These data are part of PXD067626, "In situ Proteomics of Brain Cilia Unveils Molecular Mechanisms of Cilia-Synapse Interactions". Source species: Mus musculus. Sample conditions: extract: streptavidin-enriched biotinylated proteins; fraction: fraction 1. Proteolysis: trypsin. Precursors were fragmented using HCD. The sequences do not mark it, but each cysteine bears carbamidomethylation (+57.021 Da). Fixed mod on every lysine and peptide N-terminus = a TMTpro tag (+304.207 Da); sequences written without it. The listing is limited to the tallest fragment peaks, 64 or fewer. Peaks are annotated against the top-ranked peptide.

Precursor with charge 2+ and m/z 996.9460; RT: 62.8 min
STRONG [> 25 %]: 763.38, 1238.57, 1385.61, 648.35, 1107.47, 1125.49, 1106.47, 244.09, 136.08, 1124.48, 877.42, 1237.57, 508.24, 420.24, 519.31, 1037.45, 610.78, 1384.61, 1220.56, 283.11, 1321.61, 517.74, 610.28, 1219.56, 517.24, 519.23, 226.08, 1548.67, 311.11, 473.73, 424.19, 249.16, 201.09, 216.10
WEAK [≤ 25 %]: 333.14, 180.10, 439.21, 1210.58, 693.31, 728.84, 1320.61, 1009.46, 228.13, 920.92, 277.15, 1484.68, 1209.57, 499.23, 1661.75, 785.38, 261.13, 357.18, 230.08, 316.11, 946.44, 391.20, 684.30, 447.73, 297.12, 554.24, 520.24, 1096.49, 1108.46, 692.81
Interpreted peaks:
136.08: Imm-Y
201.09: y(2)-H2O
216.10: int. NE-CO
226.08: int. NE-H2O
228.13: int. LN
230.08: int. DN
244.09: int. NE
249.16: int. YL-CO
261.13: int. LM[+15.9949]
277.15: int. YL
283.11: int. M[+15.9949]Y-CO
311.11: int. M[+15.9949]Y
316.11: y(3)-NH3
333.14: y(3)
357.18: int. LNE
391.20: int. YLN
420.24: b(1)
424.19: int. LM[+15.9949]Y
519.31: b(2)
520.24: int. YLNE
648.35: b(3)
763.38: b(4)
877.42: b(5)
1009.46: a(6)
1037.45: b(6)
1096.49: a(7)
1106.47: b(7)-H2O
1107.47: b(7)-H2O M+1
1124.48: b(7)
1125.49: b(7) M+1
1209.57: a(8)
1210.58: a(8) M+1
1219.56: b(8)-H2O
1220.56: b(8)-H2O M+1
1237.57: b(8)
1238.57: b(8) M+1
1320.61: b(9)-CH4SO
1384.61: b(9)
First choice: DVEDNCSLM[+15.9949]YLNEA
Probability: 0.99
Could also be: n/a
PTMs: oxidation on M9
Monoisotopic mass: 1991.8777 Da
Precursor mass error: -0.1 ppm
Bonds covered: 10 of 13
Taxon: Mus musculus
Observed mass: 1991.877 Da
Order not shown by the fragments: Y10-L11, N12-A14